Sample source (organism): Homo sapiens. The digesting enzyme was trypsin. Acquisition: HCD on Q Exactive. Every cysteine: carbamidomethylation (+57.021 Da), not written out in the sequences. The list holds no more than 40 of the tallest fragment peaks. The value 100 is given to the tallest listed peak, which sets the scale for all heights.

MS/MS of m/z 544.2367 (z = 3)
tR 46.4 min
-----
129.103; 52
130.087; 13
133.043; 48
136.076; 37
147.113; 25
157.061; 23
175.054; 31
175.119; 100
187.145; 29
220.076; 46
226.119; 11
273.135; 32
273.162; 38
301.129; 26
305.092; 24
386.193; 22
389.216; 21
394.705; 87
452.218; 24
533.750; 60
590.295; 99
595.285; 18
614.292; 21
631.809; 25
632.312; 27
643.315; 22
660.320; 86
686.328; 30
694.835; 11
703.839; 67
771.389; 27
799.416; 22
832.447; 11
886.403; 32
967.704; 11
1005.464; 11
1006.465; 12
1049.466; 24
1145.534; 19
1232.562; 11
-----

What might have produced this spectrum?
CSGM(+15.99)LYDQDRVDR
Confidence: 0.99
Runners-up: n/a

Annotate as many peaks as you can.
a1 133.04, Y immonium 136.08, y1 175.12, a2 220.08, y4(2+) 273.16, b3 305.09, y6-NH3(2+) 386.19, y3 389.22, y6(2+) 394.71, y7(2+) 452.22, y8(2+) 533.75, y9(2+) 590.30, y5-NH3 643.32, y7-NH3 886.40, y8-NH3 1049.47

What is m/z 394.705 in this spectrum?
m/z 394.705 represents y6(2+), namely the last 6 residues (QDRVDR), charge 2+.

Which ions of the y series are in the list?
y1, y3, y4, y6, y7, y8 and y9.